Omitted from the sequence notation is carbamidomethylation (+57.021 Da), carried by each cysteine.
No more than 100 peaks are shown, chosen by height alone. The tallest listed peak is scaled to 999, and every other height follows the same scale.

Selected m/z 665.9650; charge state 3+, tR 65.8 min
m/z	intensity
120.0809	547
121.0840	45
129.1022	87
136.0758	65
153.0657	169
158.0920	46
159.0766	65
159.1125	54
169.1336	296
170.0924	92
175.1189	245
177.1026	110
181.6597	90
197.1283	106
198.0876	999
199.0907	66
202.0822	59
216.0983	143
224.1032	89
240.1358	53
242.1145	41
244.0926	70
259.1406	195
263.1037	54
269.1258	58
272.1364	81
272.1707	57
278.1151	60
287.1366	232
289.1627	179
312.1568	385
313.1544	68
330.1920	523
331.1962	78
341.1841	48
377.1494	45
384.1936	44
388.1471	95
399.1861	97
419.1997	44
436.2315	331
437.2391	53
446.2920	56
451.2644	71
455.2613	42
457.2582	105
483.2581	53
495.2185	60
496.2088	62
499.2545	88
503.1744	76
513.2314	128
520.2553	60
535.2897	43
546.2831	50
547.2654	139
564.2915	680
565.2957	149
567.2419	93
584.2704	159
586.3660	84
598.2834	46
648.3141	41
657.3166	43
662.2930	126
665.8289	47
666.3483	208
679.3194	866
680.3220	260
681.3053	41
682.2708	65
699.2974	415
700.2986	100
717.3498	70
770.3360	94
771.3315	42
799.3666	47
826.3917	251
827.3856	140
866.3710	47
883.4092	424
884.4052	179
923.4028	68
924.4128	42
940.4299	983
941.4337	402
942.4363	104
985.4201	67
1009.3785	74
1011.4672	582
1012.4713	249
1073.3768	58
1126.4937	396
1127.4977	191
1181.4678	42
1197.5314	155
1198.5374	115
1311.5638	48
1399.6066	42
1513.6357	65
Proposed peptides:
1) GSAAPVDSNADAGGFDQFNR (99%)
Elemental formula: C83H122N26O32 | Monoisotopic mass: 1994.8718 Da | Error: +0.7 ppm | Cleavages seen: 17 of 19 | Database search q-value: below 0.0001 | Protein: Cell wall synthesis protein Wag31 (wag31, P9WMU1) | Location: 238-257
Assignments:
175.1189,y1+
289.1627,y2+
436.2315,y3+
564.2915,y4+
679.3194,y5+
826.3917,y6+
883.4092,y7+
940.4299,y8+
1011.4672,y9+
1126.4937,y10+
1197.5314,y11+
1311.5638,y12+
1513.6357,y14+
216.0983,b3+
287.1366,b4+
384.1936,b5+
483.2581,b6+
598.2834,b7+
799.3666,b9+
985.4201,b11+
158.0920,y1-NH3+
272.1364,y2-NH3+
546.2831,y4-H2O+
547.2654,y4-NH3+
662.2930,y5-NH3+
923.4028,y8-NH3+
198.0876,b3-H2O+
269.1258,b4-H2O+
259.1406,a4+
455.2613,a6+
159.0766,internal SA
169.1336,internal PV-CO
197.1283,internal PV
202.0822,internal SN
240.1358,internal AAP
244.0926,internal DQ
263.1037,internal FD
312.1568,internal PVD
377.1494,internal GGFD
388.1471,internal DSNA
399.1861,internal PVDS
513.2314,internal PVDSN
584.2704,internal PVDSNA
120.0809,imm(F)
121.0840,imm(F) 13C
199.0907,b3-H2O+ 13C
437.2391,y3+ 13C
565.2957,y4+ 13C
680.3220,y5+ 13C
884.4052,y7+ 13C
924.4128,y8-NH3+ 13C
941.4337,y8+ 13C
942.4363,y8+ 13C2
1012.4713,y9+ 13C
1127.4977,y10+ 13C
1198.5374,y11+ 13C

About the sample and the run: This sample is of Mycobacterium tuberculosis H37Rv origin. The proteins were cleaved with trypsin. Measurements were performed with Orbitrap Eclipse as the instrument.